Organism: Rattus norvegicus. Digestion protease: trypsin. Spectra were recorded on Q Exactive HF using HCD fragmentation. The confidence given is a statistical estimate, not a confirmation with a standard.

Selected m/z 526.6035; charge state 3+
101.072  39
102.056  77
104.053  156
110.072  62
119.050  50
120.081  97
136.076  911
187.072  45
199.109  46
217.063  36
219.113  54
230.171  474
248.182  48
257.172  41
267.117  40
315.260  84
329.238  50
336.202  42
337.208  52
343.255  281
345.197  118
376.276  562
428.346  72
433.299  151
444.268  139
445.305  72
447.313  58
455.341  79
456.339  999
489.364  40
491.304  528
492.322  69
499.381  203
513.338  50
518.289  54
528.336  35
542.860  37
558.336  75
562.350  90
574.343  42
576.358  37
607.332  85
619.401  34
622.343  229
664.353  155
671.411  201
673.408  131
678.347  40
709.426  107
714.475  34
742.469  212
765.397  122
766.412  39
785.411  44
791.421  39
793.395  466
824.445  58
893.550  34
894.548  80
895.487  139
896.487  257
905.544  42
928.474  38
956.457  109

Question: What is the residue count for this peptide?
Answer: 9 residues long.

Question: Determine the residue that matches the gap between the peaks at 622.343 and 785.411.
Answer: The distance between the peaks is 163.068, which fits the residue mass of tyrosine (Y), 163.063.

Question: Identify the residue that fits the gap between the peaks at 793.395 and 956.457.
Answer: The peaks are 163.062 apart, matching tyrosine (Y) with residue mass 163.063.

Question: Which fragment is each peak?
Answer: imm. E = 102.056; imm. M = 104.053; imm. Y = 136.076; cleaved tag = 230.171; b1 = 329.238; y1 = 376.276; b2 = 444.268; y2 = 491.304; b3 = 607.332; y3 = 622.343; b4 = 664.353; a5 = 765.397; y4 = 785.411; b5 = 793.395; b6 = 956.457

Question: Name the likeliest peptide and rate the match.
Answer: (tmt)-VDYGEYMDK(tmt), 0.99

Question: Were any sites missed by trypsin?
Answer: Zero missed sites.

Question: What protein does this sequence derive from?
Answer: Single-stranded DNA-binding protein, mitochondrial (Ssbp1, P28042), residues 114 to 122.

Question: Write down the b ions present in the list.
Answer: b1, b2, b3, b4, b5 and b6.